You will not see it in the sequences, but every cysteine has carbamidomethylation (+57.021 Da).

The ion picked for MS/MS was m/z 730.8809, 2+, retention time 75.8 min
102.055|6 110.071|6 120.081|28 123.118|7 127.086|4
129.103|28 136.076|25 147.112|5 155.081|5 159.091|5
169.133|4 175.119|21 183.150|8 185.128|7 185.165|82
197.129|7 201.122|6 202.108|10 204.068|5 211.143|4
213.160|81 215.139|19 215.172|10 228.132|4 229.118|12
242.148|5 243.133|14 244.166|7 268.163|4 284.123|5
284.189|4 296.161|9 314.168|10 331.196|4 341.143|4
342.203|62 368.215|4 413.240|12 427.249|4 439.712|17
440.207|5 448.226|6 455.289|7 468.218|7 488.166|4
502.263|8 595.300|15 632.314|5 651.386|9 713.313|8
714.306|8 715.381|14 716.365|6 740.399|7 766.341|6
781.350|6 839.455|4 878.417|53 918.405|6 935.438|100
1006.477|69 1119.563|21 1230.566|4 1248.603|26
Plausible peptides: {"LVELAGPGEFSWR": "99%"}
Mods: none | Precursor mass error: +0.9 ppm | Bond coverage: 7 of 12 | Protein: NADH dehydrogenase (Ubiquinone) (NDA, D7FUY2) | Residues: 265-277 | Organism: Ectocarpus siliculosus | Neutral mass: 1459.747 Da
Annotated peaks: 175.119 y1; 595.300 y4; 878.417 y7; 439.712 y7++; 935.438 y8; 1006.477 y9; 1119.563 y10; 1248.603 y11; 213.160 b2; 342.203 b3; 455.289 b4; 918.405 y8-NH3; 185.165 a2; 127.086 int GP-CO; 155.081 int GP; 185.128 int LA; 201.122 int VE-CO; 215.139 int EL-CO; 229.118 int VE; 243.133 int EL; 284.123 int PGE; 413.240 int VELA; 102.055 imm(E); 120.081 imm(F); 159.091 imm(W)

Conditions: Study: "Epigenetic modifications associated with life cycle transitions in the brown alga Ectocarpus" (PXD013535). Species: Ectocarpus siliculosus. Sample details: strain: Ec32; material: histones from isolated nuclei; extract: acid-extracted histones, SDS-PAGE gel band, protease digest. Proteins were digested with trypsin. The fragmentation method was HCD, and the measurements were made on Q Exactive HF-X.